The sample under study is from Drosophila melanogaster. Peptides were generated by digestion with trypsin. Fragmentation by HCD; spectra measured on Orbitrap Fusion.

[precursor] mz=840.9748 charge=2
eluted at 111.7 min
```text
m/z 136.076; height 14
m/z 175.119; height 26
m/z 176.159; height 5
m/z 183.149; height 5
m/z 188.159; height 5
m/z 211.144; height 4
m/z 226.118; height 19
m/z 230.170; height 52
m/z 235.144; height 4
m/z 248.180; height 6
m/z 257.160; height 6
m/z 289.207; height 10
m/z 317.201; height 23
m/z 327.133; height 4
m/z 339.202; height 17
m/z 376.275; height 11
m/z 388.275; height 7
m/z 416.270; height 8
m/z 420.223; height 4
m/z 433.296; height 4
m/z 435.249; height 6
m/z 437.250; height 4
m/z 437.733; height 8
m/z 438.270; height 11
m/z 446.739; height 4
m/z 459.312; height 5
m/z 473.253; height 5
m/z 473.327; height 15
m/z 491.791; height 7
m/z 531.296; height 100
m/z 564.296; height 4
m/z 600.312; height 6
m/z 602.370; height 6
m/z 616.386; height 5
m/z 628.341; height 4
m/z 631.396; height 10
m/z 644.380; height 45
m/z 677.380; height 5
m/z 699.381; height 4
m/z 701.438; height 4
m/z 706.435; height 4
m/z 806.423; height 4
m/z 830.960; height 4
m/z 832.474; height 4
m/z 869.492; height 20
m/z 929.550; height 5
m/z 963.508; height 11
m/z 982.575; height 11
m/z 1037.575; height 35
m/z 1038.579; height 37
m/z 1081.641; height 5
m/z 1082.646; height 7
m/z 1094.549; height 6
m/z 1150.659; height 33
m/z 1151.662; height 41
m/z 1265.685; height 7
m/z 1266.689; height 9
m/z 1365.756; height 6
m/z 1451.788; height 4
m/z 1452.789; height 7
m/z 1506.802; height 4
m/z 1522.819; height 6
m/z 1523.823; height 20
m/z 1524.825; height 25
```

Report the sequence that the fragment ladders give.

Neutral precursor mass: 1679.935 Da, from m/z 840.9748 at charge 2+.

y-ion ladder, read starting at the C-terminus, from H2O plus a proton (19.018):
y1 175.119: +156.101 = R
y3 437.250: +262.131 = a gap that could be V + Y
y4 600.312: +163.062 = Y
y5 699.381: +99.069 = V
y(n) 1037.575: +338.194 = a gap (residues unknown)
y(n) 1150.659: +113.084 = L/I
y(n) 1265.685: +115.026 = D
From the last y ion up to MH+: 415.26 = a gap that could be W, or S + V, after taking off the terminal +229.16

b ladder, starting at 1.007 for a proton, read from the N-terminus:
b1 317.201: +316.194 = S with the terminal +229.16
b2 416.270: +99.069 = V
b3 531.296: +115.026 = D
b4 644.380: +113.084 = L/I
b6 869.492: +225.112 = a gap that could be P + Q
b7 982.575: +113.083 = L/I
b8 1081.641: +99.066 = V

Putting the steps together: [+229.1629]-SVDL[gap 225.112]LVY[gap 262.131]R. This is not a full sequence. Mass does not tell L from I, so L stands for either.

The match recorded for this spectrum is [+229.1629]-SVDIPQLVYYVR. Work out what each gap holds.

PQ accounts for the 225.112 gap (calc. 225.111).
YV accounts for the 262.131 gap (calc. 262.132).
Whole peptide: calculated 1679.945 Da, measured 1679.935.

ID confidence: 0.99
Peak assignments: 136.08: Y immonium, 175.12: y1, 183.15: internal IP-CO, 211.14: internal IP, 226.12: internal PQ, 230.17: whole tag, 257.16: y2-NH3, 289.21: a1, 317.20: b1, 327.13: internal YY, 339.20: internal IPQ, 388.28: a2, 416.27: b2, 420.22: y3-NH3, 437.25: y3, 438.27: internal PQLV, 531.30: b3, 600.31: y4, 616.39: a4, 644.38: b4, 699.38: y5, 869.49: b6, 982.58: b7, 1037.58: y8, 1038.58: y8 M+1, 1081.64: b8, 1082.65: b8 M+1, 1150.66: y9, 1151.66: y9 M+1, 1265.69: y10, 1266.69: y10 M+1